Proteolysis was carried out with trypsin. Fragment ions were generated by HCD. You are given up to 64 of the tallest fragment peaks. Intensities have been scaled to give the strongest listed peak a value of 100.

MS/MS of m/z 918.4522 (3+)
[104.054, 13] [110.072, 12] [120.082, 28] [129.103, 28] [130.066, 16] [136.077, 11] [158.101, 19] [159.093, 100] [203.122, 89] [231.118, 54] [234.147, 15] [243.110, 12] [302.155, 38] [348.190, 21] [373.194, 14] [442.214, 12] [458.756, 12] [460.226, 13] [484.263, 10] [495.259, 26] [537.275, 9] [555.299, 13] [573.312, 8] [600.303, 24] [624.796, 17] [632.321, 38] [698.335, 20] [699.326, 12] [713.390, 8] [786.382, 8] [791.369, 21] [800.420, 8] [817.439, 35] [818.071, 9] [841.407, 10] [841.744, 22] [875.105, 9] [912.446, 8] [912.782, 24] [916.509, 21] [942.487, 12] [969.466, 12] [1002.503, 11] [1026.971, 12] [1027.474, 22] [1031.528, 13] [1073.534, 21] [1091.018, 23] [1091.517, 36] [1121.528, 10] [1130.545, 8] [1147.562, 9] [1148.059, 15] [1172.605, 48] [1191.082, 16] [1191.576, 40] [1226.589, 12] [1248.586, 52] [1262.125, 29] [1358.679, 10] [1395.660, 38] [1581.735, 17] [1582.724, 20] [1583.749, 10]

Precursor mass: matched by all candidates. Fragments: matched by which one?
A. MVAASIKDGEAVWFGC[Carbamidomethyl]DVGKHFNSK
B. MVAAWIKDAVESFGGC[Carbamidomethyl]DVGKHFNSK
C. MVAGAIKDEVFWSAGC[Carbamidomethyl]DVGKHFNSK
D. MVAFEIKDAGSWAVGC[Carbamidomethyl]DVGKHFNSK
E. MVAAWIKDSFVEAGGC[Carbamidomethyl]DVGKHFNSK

A. Matched b and y ions per candidate: 32 for A, 17 for B, 15 for C, 15 for D and 18 for E.

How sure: 99%
Assignments: 104.05 = imm M, 110.07 = imm H, 120.08 = imm F, 129.10 = y1-H2O, 159.09 = imm W, 203.12 = a2, 231.12 = b2, 234.15 = y2, 302.16 = b3, 348.19 = y3, 373.19 = b4, 442.21 = b5-H2O, 458.76 = y8++, 460.23 = b5, 495.26 = y4, 537.28 = b11++, 555.30 = b6-H2O, 573.31 = b6, 624.80 = y11++, 632.32 = y5, 698.34 = y12++, 791.37 = y13++, 800.42 = y7-NH3, 817.44 = y7, 818.07 = y22+++, 841.74 = y23+++, 912.45 = p-H2O+++, 912.78 = p-NH3+++, 916.51 = y8, 969.47 = y17++, 1002.50 = b10, 1026.97 = y18++, 1027.47 = y18++ M+1, 1031.53 = y9, 1073.53 = b11, 1091.02 = y19++, 1091.52 = y19++ M+1, 1121.53 = b21-NH3++, 1147.56 = y20++, 1148.06 = y20++ M+1, 1172.61 = b12, 1191.08 = y21++, 1191.58 = y10, 1226.59 = y22++, 1248.59 = y11, 1262.13 = y23++, 1358.68 = b13, 1395.66 = y12, 1581.74 = y13